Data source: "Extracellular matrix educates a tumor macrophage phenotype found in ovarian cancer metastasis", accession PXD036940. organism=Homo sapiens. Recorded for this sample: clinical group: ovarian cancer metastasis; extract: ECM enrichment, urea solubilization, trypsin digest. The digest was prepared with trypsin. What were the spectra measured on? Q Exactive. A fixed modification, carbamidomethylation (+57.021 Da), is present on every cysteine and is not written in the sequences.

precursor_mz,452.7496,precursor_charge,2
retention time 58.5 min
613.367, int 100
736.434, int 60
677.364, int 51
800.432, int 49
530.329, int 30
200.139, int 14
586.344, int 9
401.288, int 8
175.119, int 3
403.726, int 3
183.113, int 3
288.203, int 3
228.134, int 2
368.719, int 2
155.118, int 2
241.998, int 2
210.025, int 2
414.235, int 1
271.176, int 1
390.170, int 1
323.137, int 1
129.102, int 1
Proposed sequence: NIM[Oxidation]EILR
Assignment confidence: firm
Formula: C38H69N11O12S; Monoisotopic mass: 903.4848 Da; Mass error: -0.2 ppm; Matched intensity: 61%; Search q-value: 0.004; Taxon: Homo sapiens; Cleavage: one end was not made by the enzyme; Residues the ladder does not order: N1-I2
Peak annotations:
175.119 y1
200.139 a2
228.134 b2
271.176 y2-NH3
288.203 y2
390.170 internal-IM[Oxidation]E
401.288 y3
530.329 y4
613.367 y5-CH4SO
677.364 y5